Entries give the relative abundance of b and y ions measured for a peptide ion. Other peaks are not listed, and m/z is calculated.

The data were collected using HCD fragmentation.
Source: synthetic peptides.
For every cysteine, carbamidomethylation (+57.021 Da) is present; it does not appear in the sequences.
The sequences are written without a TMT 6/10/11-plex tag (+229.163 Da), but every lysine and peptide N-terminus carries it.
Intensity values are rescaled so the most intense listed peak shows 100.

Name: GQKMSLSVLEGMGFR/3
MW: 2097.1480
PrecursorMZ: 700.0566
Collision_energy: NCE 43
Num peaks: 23
175.119 100 y1
284.139 8 y5++
287.192 20 b1
322.187 8 y2
379.209 12 y3
386.758 20 b3++
415.250 17 b2
452.278 24 b4++
495.794 53 b5++
510.249 8 y4
552.336 36 b6++
567.271 66 y5
595.852 93 b7++
645.386 38 b8++
696.313 16 y6
701.928 19 b9++
766.450 8 b10++
794.960 14 b11++
809.397 22 y7
908.466 9 y8
962.525 10 b14++
995.498 12 y9
1195.614 10 y11

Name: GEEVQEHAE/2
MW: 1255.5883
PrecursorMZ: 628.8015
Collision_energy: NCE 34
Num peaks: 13
148.060 1 y1
219.098 4 y2
356.156 28 y3
416.234 4 b2
485.199 5 y4
519.756 100 b7++
545.277 19 b3
555.275 41 b8++
613.258 2 y5
644.345 23 b4
712.326 1 y6
772.404 29 b5
901.446 68 b6

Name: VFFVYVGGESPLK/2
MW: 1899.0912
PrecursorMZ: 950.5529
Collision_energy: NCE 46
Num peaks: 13
329.239 100 b1
376.276 43 y1
476.307 98 b2
489.360 7 y2
586.413 26 y3
623.375 75 b3
673.445 10 y4
722.444 32 b4
859.509 2 y6
885.507 11 b5
916.530 5 y7
984.576 2 b6
1015.599 1 y8

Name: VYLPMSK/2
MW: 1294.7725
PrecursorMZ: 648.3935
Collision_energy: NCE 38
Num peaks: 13
329.239 55 b1
346.204 2 y4++
376.276 14 y1
463.308 22 y2
492.302 73 b2
594.348 8 y3
605.386 41 b3
691.401 100 y4
702.439 1 b4
804.485 15 y5
833.479 3 b5
920.511 2 b6
967.548 15 y6